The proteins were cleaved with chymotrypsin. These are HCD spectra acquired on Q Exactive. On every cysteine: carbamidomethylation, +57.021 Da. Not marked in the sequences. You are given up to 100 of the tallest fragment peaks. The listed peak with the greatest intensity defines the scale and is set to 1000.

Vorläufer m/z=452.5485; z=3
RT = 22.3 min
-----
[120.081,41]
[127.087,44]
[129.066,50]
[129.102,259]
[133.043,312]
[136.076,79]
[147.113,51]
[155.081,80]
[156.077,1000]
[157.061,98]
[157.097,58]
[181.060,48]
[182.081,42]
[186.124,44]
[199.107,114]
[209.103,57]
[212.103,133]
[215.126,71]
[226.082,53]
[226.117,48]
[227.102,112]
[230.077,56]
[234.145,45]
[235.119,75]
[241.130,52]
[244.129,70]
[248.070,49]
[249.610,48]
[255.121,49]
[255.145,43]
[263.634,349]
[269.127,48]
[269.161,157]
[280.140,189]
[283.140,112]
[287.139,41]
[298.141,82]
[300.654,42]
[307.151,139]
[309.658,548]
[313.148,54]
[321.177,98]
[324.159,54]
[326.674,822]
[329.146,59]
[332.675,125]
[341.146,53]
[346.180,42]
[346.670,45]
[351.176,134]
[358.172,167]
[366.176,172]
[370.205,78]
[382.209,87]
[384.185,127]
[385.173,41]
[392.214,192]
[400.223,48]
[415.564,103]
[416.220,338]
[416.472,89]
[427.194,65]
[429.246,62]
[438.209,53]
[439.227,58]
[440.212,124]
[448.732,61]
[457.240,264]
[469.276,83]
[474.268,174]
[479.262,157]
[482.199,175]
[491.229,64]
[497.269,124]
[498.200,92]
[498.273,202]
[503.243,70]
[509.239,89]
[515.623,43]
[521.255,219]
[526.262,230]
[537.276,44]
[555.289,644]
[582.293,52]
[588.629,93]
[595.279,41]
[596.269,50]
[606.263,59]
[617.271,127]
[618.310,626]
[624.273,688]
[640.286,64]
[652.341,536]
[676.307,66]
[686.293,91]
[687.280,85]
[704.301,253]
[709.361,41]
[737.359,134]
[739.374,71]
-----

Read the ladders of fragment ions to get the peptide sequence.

The precursor's neutral mass is 1354.624 Da, given m/z 452.5485 and charge 3+.

Start at 19.018 (water plus a proton) and follow the y series from the C-terminus:
y1 156.077: +137.059 = H
y2 269.161: +113.084 = L/I
y3 370.205: +101.044 = T
y(n) 555.289: +185.084 = a gap, perhaps A + N, or G + Q
y(n) 652.341: +97.052 = P
y(n) 739.374: +87.033 = S
Spacing between the final y ion and MH+: 616.26 = a gap of unknown composition

b fragments, read from the N-terminus, starting with one proton (1.007):
b2 244.129: +243.122 = a gap, perhaps D + K, or R + S
b3 358.172: +114.043 = N
b4 457.240: +99.068 = V
b5 617.271: +160.031 = C(+57.02)
b6 704.301: +87.030 = S

From these steps alone: <gap 243.122>NVCSP<gap 185.084>TLH. Mass does not tell L from I, so L stands for either.

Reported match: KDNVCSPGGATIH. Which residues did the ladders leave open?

KD weighs 243.122, for the gap of 243.122.
GGA weighs 185.080, for the gap of 185.084.
Peptide mass: 1354.630 Da (calculated).

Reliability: 0.99
Labelled peaks: 133.043 -> Imm-C(cam), 156.077 -> y1, 212.103 -> PGG internal, 226.117 -> b2-H2O, 227.102 -> b2-NH3, 244.129 -> b2, 269.161 -> y2, 283.140 -> PGGA internal, 326.674 -> y7++, 329.146 -> DNV internal, 341.146 -> b3-NH3, 358.172 -> b3, 370.205 -> y3, 384.185 -> PGGAT internal, 429.246 -> a4, 439.227 -> b4-H2O, 440.212 -> b4-NH3, 457.240 -> b4, 497.269 -> PGGATI internal, 537.276 -> y6-H2O, 555.289 -> y6, 617.271 -> b5, 652.341 -> y7, 676.307 -> a6, 686.293 -> b6-H2O, 687.280 -> b6-NH3, 704.301 -> b6, 739.374 -> y8